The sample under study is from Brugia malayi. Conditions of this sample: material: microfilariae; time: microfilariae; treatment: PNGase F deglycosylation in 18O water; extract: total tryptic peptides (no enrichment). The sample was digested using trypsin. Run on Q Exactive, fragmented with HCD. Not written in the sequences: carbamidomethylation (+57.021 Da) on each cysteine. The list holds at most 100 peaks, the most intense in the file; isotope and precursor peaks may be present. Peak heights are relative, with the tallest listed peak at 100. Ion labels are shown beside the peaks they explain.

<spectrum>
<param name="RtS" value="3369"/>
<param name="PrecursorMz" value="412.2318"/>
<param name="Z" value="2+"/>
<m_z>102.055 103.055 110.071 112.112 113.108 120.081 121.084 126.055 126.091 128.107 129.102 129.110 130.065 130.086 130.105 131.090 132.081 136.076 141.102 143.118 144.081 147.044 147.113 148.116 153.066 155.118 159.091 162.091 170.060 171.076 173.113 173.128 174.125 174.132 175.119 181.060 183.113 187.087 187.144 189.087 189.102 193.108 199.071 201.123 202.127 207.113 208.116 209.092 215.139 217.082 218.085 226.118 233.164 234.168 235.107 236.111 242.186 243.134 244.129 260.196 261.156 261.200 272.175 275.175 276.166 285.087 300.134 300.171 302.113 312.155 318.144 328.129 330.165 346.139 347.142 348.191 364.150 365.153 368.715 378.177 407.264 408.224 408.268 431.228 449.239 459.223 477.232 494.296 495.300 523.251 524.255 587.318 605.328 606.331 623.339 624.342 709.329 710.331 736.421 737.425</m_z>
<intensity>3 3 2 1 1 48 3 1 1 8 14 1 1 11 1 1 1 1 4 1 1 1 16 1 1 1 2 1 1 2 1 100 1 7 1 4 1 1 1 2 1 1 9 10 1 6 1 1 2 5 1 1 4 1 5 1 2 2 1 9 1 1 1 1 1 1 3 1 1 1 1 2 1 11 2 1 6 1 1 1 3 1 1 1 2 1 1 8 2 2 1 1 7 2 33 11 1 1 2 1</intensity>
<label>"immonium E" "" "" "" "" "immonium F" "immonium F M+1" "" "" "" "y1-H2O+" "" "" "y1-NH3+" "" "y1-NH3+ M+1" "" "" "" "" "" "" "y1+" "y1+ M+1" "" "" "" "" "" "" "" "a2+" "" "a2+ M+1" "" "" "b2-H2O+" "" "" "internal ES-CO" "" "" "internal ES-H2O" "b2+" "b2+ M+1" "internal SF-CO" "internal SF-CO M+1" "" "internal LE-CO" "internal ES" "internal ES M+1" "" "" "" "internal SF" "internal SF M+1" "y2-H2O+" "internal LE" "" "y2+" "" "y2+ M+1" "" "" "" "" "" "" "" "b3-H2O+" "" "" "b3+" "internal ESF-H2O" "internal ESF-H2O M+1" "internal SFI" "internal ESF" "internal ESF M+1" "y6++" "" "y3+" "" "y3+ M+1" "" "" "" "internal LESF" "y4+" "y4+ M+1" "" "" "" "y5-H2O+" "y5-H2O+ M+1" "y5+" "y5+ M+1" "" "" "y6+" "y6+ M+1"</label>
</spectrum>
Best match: SLESFIK (99%)
Modified residues: none | Molecular formula: C38H62N8O12 | Calculated monoisotopic mass: 822.4487 Da | Mass error: +0.4 ppm | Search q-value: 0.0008 | Taxon: Brugia malayi | Residues the ladder does not order: none